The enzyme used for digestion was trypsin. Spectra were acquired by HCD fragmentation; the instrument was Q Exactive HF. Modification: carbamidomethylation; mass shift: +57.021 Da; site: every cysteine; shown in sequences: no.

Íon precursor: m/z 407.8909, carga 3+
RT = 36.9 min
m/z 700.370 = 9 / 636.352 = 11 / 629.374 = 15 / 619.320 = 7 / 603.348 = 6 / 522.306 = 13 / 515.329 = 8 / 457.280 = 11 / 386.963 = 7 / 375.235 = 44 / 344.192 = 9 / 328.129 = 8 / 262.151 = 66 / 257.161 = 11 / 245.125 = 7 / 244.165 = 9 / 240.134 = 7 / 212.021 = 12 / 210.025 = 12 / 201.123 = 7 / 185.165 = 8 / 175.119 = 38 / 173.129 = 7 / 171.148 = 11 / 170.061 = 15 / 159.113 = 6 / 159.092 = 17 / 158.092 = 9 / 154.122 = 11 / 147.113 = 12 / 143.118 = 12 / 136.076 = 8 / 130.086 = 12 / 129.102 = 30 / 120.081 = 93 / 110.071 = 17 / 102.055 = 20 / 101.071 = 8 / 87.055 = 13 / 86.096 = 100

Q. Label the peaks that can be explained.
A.
- immonium L/I, 86.096
- b(2)-H2O^2, 120.081
- y(2), 262.151
- y(3), 375.235
- y(1), 175.119
- immonium E, 102.055
- y(4), 522.306
- immonium N, 87.055
- b(2), 257.161
- b(4), 457.280
- y(5), 636.352
- b(3), 344.192
- y(1)-NH3, 158.092
- b(6), 700.370
- immonium Q, 101.071
- y(5)-NH3, 619.320
- int(SL), 201.123
- int(SL-CO), 173.129
- y(2)-NH3, 245.125
- b(2)-NH3, 240.134

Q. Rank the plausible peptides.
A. KQSLENFLSR (99%)

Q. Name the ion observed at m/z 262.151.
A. m/z 262.151, ion y(2), the last 2 residues (SR), charge 1+.

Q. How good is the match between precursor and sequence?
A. The theoretical value, m/z 407.8911, yields a relative error of -0.4 ppm.

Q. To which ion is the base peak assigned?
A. m/z 86.096 is identified as immonium L/I, representing the immonium ion of leucine or isoleucine.

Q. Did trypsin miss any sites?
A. The missed-cleavage count is 1, with no cut after K1.